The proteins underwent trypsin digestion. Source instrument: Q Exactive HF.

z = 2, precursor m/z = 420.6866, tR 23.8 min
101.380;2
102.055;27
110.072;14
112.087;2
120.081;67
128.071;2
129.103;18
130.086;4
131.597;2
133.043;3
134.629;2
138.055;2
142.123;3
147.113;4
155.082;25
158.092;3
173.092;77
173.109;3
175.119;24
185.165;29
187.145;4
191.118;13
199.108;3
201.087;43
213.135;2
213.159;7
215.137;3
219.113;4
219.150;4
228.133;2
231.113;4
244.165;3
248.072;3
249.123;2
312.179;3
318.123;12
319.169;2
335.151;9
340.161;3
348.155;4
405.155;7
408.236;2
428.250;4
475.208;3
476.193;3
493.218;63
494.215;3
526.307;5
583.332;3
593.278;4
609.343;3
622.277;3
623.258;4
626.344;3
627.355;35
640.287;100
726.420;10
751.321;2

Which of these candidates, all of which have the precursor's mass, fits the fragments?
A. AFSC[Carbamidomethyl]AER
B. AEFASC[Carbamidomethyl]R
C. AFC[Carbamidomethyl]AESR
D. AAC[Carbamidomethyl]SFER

Answer: B
Tally of matched b and y ions: 2 for A, 6 for B, 2 for C and 1 for D.

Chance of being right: 0.95
Labelled peaks: 102.055 = immonium E, 112.087 = immonium R-NH3, 120.081 = immonium F, 133.043 = immonium C(cam), 158.092 = y1-NH3, 173.092 = a2, 175.119 = y1, 191.118 = internal-FA-CO, 201.087 = b2, 219.113 = internal-FA, 248.072 = internal-SC[Carbamidomethyl], 318.123 = y2-NH3, 335.151 = y2, 348.155 = b3, 405.155 = y3-NH3, 475.208 = y4-H2O, 476.193 = y4-NH3, 493.218 = y4, 622.277 = y5-H2O, 623.258 = y5-NH3, 640.287 = y5, 751.321 = y6-H2O